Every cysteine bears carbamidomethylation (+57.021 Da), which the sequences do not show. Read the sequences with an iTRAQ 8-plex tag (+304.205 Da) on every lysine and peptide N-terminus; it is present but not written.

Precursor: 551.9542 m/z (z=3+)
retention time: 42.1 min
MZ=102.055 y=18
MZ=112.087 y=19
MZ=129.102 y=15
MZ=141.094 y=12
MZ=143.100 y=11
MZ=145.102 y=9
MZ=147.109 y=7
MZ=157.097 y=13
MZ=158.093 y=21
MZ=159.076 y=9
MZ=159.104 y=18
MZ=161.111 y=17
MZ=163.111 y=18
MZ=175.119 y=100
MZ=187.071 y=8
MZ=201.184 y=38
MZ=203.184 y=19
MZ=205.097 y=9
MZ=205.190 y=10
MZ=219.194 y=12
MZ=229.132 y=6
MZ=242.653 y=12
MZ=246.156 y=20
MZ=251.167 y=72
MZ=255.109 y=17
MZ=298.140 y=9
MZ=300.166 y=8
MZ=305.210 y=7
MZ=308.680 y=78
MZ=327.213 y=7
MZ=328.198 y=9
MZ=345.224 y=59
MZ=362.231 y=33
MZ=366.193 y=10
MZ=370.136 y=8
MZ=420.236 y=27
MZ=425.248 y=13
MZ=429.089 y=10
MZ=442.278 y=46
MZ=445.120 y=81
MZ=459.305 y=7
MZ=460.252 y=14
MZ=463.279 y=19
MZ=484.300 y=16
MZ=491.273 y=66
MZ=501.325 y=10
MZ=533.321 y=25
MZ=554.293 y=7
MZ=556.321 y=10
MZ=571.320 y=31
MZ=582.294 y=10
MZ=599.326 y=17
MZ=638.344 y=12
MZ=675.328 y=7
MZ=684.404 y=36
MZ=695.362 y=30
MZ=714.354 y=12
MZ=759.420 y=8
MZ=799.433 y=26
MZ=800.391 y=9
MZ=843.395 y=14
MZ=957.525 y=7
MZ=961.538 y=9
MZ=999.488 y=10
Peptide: GEFGVEDDRVAR
P(correct): 0.99
Modified residues: only the fixed ones
Explained intensity: 55%
Backbone bonds with an ion: 10 of 11
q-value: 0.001
Source protein: GRIP and coiled-coil domain-containing protein 1 (Gcc1, A6IEA5)
Protein positions: 112-123
Precursor neutral mass: 1652.841 Da
Order taken from the database: V5-E6
Fragment ions: imm(E) = 102.06; imm(R-NH3) = 112.09; GV-CO internal = 129.10; GV internal = 157.10; y1-NH3 = 158.09; y1 = 175.12; FG internal = 205.10; y2-NH3 = 229.13; y4-NH3++ = 242.65; y2 = 246.16; y4++ = 251.17; y5-NH3++ = 300.17; cleaved tag = 305.21; y5++ = 308.68; y3-H2O = 327.21; y3-NH3 = 328.20; y3 = 345.22; b1 = 362.23; y6++ = 366.19; a2 = 463.28; y4-NH3 = 484.30; b2 = 491.27; y4 = 501.33; y10++ = 582.29; y5-NH3 = 599.33; b3 = 638.34; b4 = 695.36; y6-NH3 = 714.35; y7-NH3 = 843.40; y9-NH3 = 999.49

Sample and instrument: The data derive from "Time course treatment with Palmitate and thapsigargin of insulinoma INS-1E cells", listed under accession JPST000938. Sample source (organism): Rattus rattus. The sample: material: INS-1E insulinoma cells; strain: INS-1E. Cleavage enzyme: trypsin. Measured on LTQ Orbitrap Velos (HCD).